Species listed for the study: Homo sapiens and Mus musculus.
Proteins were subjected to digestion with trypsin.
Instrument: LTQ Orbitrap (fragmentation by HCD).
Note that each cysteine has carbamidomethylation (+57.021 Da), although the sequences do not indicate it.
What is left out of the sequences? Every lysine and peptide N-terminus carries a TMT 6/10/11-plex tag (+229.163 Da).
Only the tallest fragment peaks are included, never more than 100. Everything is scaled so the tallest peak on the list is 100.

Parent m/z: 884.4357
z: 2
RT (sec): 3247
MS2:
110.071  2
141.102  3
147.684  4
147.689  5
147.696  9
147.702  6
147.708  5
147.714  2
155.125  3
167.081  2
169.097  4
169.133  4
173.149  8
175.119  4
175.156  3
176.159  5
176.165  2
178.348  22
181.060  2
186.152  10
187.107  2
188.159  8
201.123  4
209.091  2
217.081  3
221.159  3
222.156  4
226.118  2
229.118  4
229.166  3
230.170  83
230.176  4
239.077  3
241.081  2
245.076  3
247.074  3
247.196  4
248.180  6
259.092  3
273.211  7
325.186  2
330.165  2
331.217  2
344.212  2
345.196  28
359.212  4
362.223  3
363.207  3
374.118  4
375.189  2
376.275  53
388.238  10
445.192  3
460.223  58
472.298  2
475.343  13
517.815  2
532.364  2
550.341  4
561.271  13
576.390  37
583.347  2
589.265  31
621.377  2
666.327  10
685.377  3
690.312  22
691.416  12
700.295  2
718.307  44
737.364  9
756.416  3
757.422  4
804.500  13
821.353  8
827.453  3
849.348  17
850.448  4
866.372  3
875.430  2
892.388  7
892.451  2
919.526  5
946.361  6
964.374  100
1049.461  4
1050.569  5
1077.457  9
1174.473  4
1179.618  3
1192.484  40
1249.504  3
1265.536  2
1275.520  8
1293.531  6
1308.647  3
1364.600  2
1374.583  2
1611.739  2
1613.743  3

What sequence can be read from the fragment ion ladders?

The neutral mass of the precursor (m/z 884.4357, 2+) is 1766.857 Da.

Stepping through the y ions from the C-terminus, beginning from water plus a proton (19.018):
y1 376.275: +357.257 = K(+229.16)
y2 475.343: +99.068 = V
y3 576.390: +101.047 = T
y4 691.416: +115.026 = D
y5 804.500: +113.084 = L/I
y6 919.526: +115.026 = D
y7 1050.569: +131.043 = M
y8 1179.618: +129.049 = E
y9 1308.647: +129.029 = E
Subtract the last y ion from the whole peptide (MH+): 459.22 = tentatively D + D, after taking off the terminal +229.16

Beginning at a proton (1.007), read the b ions from the N-terminus:
b1 345.196: +344.189 = D with the terminal +229.16
b2 460.223: +115.027 = D
b3 589.265: +129.042 = E
b4 718.307: +129.042 = E
b5 849.348: +131.041 = M
b6 964.374: +115.026 = D
b7 1077.457: +113.083 = L/I
b8 1192.484: +115.027 = D
b9 1293.531: +101.047 = T
From the last b ion up to MH+ less water: 456.32 = a mass that would fit K(+229.16) + V

Spectrum assigned to DDEEMDIDTVK (calc. 1766.865 Da). The ladders do not distinguish L from I.

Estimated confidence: 0.99
Peak annotations: y1 at 376.275 | y2 at 475.343 | y3 at 576.390 | y4 at 691.416 | y5 at 804.500 | y6 at 919.526 | y7 at 1050.569 | y8 at 1179.618 | y9 at 1308.647 | b1 at 345.196 | b2 at 460.223 | b3 at 589.265 | b4 at 718.307 | b5 at 849.348 | b6 at 964.374 | b7 at 1077.457 | b8 at 1192.484 | b9 at 1293.531 | b4-H2O at 700.295 | b6-H2O at 946.361 | b8-H2O at 1174.473 | b9-H2O at 1275.520 | b10-H2O at 1374.583 | a3 at 561.271 | a4 at 690.312 | a5 at 821.353 | a7 at 1049.461 | a9 at 1265.536 | precursor-H2O²⁺ at 875.430 | internal TV at 201.123 | internal DT at 217.081 | internal DI at 229.118 | internal EE-H2O at 241.081 | internal DE at 245.076 | internal MD at 247.074 | internal EE at 259.092 | internal IDT at 330.165 | internal DEE at 374.118 | internal DIDT at 445.192 | whole tag at 230.170